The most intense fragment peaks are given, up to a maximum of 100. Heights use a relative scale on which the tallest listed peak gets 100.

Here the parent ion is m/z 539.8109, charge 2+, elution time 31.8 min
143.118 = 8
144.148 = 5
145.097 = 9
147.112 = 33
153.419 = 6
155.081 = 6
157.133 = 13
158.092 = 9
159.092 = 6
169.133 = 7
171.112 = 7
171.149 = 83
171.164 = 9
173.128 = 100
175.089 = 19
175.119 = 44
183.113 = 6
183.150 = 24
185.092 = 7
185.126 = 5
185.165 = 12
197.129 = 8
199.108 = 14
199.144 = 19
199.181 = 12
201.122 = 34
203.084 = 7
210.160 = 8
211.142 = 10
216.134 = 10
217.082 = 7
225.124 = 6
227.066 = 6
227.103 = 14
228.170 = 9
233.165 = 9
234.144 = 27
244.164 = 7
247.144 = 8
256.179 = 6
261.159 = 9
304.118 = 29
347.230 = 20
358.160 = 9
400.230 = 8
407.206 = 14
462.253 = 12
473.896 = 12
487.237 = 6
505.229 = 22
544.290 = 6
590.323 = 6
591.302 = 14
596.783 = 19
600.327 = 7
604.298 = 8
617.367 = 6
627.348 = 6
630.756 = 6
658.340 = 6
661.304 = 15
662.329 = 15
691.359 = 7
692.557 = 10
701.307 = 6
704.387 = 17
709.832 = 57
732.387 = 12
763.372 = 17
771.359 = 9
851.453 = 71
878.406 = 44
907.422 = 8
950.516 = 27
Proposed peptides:
#1 KVFIEDISK - confident, 99%
Modifications: none
Molecular formula: C50H83N11O15
Calculated monoisotopic mass: 1077.6070 Da
Precursor error: +0.2 ppm
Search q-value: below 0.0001
Neutral mass: 1077.607 Da
Fragment matches: {"851.453": "y7", "147.112": "y1", "234.144": "y2", "950.516": "y8", "505.229": "internal FIED", "347.230": "y3", "704.387": "y6", "591.302": "y5", "462.253": "y4", "732.387": "b6", "216.134": "y2-H2O", "211.142": "b2-NH3", "228.170": "b2", "358.160": "internal IED", "210.160": "b2-H2O", "617.367": "b5"}

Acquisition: Taxon: Bos taurus. Experimental condition: material: anterior pituitary; time: 21 weeks of age. The proteins underwent trypsin digestion. The instrument was Q Exactive HF, and the fragmentation method was HCD.